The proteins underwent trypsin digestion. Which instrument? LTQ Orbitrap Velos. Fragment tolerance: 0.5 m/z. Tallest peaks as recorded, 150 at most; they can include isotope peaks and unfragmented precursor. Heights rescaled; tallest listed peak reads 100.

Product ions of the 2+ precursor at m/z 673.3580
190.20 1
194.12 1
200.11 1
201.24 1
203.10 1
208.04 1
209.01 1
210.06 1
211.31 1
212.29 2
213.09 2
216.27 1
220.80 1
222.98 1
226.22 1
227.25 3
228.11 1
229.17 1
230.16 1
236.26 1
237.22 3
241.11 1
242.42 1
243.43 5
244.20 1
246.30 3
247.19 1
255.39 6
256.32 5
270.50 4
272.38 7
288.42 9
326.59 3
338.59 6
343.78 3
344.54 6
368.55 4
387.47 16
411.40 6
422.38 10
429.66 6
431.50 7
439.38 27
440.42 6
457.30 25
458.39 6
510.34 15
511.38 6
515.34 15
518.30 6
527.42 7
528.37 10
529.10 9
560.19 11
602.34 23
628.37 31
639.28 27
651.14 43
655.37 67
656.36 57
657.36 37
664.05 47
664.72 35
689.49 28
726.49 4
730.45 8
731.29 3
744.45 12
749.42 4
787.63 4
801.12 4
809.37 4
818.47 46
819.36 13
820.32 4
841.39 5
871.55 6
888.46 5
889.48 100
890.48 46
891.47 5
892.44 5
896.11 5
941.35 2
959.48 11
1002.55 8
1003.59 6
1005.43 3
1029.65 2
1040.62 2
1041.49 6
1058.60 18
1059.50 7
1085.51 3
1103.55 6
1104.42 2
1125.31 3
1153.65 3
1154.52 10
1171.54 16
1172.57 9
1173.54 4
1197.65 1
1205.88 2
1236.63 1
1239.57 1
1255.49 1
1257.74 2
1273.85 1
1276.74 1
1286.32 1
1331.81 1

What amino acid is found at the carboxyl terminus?
That is arginine (R).

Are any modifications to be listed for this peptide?
No, nothing to report.

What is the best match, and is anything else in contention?
GGQTLAESSQVLR, 99%

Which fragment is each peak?
  288.42 y2
  387.47 y3
  439.38 b5-18
  440.42 b5-18 M+1
  457.30 b5
  458.39 b5 M+1
  510.34 b6-18
  515.34 y4
  528.37 b6
  602.34 y5
  639.28 b7-18
  664.05 precursor-18^2
  689.49 y6
  726.49 b8-18
  744.45 b8
  818.47 y7
  819.36 y7 M+1
  871.55 y8-18
  889.48 y8
  890.48 y8 M+1
  959.48 b10
  1002.55 y9
  1003.59 y9 M+1
  1041.49 b11-17
  1058.60 b11
  1059.50 b11 M+1
  1103.55 y10
  1104.42 y10 M+1
  1153.65 b12-18
  1154.52 b12-17
  1171.54 b12
  1172.57 b12 M+1

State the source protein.
Photosystem I assembly protein Ycf4 (ycf4, P72705), residues 2 to 14.

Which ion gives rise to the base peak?
At m/z 889.48: y8, corresponding to the last 8 residues (AESSQVLR), charge 1+.